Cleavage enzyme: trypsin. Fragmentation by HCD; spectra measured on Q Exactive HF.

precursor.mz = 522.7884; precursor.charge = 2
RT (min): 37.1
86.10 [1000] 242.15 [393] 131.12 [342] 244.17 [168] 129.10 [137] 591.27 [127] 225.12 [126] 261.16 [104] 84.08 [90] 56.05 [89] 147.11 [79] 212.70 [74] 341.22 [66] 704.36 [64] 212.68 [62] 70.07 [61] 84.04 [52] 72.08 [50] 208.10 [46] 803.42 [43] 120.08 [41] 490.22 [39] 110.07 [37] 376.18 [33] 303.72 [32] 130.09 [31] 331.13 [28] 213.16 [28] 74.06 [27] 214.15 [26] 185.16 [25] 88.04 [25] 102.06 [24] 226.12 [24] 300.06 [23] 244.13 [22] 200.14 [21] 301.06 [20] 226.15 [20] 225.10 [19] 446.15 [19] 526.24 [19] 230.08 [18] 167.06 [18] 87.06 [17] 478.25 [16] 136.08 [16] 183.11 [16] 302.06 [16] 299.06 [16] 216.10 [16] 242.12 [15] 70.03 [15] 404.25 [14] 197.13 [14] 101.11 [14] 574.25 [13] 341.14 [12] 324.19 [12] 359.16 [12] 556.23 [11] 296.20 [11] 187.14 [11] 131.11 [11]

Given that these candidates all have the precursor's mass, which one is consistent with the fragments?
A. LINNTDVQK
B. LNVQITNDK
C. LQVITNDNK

Best fit: C
The number of matched b and y ions is 3 for A, 2 for B and 9 for C.

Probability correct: 99%
Labelled peaks: 147.11 -> y1+; 261.16 -> y2+; 376.18 -> y3+; 490.22 -> y4+; 591.27 -> y5+; 704.36 -> y6+; 803.42 -> y7+; 242.15 -> b2+; 341.22 -> b3+; 129.10 -> y1-H2O+; 130.09 -> y1-NH3+; 244.13 -> y2-NH3+; 359.16 -> y3-NH3+; 574.25 -> y5-NH3+; 225.12 -> b2-NH3+; 324.19 -> b3-NH3+; 214.15 -> a2+; 185.16 -> internal VI-CO; 213.16 -> internal VI; 216.10 -> internal TN; 230.08 -> internal ND; 331.13 -> internal TND; 72.08 -> V immonium; 74.06 -> T immonium; 84.04 -> Q-NH3 immonium; 84.08 -> K-NH3 immonium; 86.10 -> L/I immonium; 87.06 -> N immonium; 88.04 -> D immonium; 101.11 -> K immonium